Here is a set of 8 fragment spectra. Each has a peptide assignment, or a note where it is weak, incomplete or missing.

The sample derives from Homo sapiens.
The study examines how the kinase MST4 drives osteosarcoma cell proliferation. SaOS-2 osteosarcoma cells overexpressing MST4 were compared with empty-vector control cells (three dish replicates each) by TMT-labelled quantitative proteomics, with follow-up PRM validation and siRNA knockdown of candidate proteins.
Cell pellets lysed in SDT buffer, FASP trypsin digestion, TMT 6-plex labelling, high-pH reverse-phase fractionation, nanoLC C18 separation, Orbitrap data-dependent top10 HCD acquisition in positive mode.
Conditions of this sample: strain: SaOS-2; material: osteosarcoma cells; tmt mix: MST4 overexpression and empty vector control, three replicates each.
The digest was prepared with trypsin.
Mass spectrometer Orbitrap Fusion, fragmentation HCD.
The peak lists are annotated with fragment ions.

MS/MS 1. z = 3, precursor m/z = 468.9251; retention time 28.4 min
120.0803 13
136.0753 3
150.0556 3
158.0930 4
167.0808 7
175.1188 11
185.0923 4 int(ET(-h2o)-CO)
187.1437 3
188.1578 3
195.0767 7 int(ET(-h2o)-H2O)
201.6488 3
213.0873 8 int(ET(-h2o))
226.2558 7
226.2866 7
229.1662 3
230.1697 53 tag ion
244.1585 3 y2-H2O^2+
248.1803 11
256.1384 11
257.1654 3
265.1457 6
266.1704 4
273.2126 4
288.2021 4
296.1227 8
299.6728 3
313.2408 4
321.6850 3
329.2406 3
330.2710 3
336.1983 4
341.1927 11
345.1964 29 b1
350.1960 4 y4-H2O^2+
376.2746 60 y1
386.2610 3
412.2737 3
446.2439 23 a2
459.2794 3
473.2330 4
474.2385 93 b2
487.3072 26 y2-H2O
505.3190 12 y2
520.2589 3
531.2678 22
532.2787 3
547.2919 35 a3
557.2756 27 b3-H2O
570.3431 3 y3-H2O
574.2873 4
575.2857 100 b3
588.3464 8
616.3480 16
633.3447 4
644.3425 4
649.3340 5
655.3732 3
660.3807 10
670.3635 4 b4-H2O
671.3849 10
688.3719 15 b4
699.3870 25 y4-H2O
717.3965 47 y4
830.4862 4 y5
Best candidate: (tmt)-DETLET(-h2o)EK(tmt) (confidence 0.85) or something else (confidence 0.15)

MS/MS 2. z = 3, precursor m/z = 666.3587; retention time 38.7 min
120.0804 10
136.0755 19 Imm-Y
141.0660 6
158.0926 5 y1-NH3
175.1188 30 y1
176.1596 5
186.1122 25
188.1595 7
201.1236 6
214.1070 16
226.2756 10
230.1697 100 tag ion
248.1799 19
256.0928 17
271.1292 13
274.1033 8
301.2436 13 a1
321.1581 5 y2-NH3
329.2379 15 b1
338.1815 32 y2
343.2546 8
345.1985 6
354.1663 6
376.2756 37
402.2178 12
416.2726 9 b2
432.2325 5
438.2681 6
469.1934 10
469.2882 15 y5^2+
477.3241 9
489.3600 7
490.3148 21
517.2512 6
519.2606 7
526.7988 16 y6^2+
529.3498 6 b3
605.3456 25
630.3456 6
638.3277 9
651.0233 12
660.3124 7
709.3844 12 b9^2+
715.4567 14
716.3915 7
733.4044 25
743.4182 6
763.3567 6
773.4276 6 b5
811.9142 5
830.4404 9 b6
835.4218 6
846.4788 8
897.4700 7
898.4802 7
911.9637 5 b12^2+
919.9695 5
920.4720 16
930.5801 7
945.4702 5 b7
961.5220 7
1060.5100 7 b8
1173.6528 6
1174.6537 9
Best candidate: (tmt)-VSIS(fo)EGDDK(tmt)IEYR (confidence 0.85) or something else (confidence 0.15)

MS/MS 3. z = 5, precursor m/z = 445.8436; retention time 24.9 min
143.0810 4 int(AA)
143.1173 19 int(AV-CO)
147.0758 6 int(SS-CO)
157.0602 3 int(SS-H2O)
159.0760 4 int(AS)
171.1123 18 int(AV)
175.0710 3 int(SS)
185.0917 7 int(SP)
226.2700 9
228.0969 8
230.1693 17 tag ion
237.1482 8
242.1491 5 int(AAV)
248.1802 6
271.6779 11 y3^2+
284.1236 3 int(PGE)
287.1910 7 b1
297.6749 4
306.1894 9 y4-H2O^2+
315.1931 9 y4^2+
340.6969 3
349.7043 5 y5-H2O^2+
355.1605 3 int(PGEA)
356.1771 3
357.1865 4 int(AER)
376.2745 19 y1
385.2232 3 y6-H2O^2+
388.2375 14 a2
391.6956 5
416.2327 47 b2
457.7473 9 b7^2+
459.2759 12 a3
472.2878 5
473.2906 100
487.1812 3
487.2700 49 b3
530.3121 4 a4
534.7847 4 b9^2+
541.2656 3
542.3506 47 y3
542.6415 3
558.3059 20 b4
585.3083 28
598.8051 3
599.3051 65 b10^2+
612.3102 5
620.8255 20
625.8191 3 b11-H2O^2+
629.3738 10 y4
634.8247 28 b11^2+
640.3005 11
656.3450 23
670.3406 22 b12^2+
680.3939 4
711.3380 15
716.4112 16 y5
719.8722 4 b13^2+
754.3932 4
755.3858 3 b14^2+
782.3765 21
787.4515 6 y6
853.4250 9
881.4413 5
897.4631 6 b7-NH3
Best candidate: (tmt)-GEAAAERPGEAAVASSPS(-h2o)K(tmt) (confidence 0.90)

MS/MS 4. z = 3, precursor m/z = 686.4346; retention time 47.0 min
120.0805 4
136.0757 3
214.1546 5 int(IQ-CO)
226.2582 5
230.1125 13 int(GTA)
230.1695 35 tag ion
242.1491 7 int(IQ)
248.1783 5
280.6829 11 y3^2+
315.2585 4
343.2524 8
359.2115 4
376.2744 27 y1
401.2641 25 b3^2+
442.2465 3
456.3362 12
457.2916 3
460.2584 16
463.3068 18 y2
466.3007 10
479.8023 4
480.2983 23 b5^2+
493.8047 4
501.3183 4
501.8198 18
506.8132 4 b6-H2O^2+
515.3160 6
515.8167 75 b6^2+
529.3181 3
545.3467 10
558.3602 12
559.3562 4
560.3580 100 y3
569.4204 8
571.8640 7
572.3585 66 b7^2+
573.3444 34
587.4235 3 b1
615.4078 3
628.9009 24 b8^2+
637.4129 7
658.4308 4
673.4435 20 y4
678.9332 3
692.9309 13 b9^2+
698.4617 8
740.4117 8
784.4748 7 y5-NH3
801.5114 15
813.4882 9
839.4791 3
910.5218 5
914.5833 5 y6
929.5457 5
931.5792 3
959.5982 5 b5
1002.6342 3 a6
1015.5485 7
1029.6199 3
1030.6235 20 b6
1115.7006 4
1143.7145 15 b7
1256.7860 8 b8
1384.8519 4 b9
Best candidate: (tmt)-K(tmt)VN(deam)GTAIIQLPSK(tmt) (confidence 0.90)

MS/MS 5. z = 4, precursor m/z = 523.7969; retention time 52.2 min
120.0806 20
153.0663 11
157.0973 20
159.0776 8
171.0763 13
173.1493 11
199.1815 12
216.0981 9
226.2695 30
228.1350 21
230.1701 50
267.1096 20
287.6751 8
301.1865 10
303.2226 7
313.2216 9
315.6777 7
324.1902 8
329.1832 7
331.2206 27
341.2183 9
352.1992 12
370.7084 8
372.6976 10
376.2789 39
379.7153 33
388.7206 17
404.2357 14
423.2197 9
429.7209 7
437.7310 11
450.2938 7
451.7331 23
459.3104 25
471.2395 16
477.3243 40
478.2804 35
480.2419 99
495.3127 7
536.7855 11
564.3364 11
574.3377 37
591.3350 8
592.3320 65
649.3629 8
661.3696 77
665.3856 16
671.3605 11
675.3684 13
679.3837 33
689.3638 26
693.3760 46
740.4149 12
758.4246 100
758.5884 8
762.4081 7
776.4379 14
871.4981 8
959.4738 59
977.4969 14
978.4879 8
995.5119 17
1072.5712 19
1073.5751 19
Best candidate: none found

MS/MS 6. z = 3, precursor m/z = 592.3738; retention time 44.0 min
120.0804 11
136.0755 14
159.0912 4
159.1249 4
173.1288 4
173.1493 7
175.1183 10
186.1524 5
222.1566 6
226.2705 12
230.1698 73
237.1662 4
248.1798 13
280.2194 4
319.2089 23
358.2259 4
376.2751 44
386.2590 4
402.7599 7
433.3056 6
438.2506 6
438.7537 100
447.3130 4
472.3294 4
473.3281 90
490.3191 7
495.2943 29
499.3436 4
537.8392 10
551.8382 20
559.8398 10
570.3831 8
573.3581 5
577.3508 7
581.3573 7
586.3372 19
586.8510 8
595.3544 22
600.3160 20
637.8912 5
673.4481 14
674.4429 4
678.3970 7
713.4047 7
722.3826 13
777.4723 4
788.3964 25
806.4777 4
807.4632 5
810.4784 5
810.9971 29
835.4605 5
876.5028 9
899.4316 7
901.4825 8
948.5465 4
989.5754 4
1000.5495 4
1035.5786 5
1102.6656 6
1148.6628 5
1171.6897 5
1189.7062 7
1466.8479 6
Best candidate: unidentified

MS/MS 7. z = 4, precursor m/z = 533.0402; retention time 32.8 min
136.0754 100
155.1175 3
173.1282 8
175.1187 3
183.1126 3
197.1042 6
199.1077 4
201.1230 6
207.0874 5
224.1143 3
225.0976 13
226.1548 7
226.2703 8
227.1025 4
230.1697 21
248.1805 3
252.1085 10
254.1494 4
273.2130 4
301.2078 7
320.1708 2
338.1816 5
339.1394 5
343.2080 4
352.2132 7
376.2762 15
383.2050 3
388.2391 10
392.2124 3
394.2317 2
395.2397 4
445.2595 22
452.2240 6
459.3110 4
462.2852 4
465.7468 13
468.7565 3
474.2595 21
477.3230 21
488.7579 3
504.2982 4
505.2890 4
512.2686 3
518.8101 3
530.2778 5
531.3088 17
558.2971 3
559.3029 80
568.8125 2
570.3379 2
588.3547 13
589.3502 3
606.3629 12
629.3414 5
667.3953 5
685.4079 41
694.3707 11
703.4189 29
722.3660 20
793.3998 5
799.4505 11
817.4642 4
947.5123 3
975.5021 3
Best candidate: no reliable match

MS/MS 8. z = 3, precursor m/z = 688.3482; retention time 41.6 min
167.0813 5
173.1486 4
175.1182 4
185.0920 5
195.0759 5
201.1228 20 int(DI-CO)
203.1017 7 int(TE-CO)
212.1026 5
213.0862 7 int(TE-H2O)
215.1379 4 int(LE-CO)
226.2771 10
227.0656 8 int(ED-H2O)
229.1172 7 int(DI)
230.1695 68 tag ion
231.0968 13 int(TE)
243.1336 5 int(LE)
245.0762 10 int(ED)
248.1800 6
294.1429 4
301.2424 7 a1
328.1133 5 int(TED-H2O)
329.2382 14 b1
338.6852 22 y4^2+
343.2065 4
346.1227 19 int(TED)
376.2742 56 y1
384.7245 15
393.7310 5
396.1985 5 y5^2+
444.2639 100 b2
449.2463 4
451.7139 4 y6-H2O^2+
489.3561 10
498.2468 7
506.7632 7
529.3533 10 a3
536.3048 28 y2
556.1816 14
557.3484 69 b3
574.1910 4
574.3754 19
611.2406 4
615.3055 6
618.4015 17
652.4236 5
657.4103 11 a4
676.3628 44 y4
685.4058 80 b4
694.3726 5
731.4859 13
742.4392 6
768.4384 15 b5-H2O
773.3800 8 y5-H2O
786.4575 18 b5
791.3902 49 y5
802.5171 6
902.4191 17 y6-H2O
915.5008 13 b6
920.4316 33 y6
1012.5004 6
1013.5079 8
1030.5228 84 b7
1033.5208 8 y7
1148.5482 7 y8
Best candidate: (tmt)-VDIQTEDLEDGT(-h2o)C(cam)K(tmt) (confidence 0.80) or (tmt)-VDIQTEDLED(-h2o)GTC(cam)K(tmt) (confidence 0.05)